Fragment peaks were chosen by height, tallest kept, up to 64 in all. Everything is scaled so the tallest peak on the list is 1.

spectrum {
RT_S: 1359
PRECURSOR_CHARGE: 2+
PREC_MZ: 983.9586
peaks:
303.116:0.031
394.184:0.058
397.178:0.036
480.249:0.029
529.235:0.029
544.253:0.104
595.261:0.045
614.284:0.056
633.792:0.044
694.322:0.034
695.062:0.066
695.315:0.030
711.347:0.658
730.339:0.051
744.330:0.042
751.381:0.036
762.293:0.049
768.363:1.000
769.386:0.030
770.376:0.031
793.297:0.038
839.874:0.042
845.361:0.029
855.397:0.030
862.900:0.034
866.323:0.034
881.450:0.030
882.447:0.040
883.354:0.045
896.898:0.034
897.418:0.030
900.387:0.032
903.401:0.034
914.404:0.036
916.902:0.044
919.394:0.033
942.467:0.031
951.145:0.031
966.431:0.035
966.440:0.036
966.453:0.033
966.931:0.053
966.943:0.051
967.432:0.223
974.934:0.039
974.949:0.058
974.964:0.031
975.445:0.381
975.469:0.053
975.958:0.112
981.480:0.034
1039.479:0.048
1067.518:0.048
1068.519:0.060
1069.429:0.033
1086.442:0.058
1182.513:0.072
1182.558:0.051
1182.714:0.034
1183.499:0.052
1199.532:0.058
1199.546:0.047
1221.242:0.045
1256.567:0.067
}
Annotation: 614.284 y6; 711.347 y7; 768.363 y8; 881.450 y9; 1067.518 y10; 1182.558 y11; 862.900 y16^2; 900.387 b8; 1086.442 b9; 1199.546 b10; 1256.567 b11; 839.874 b15^2; 896.898 b16^2; 694.322 y7-17; 883.354 b8-17; 1069.429 b9-17; 1182.513 b10-17; 916.902 b17-17^2; 974.949 precursor-18^2; 975.445 precursor-17^2; 1068.519 y10 13C
Match: QNGKDQNDWIGPPNNNGV
Certainty: 99%
Also possible: none found
Precursor error: +4.9 ppm
Explained intensity: 59%
Residues the ladder does not order: Q1-N2, G3-N7, P13-N15, G17-V18

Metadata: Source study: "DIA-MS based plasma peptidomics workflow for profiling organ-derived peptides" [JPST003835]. Species of origin: Mus musculus. A protease was not used on the sample before the peptides were measured. Acquisition was done on timsTOF HT.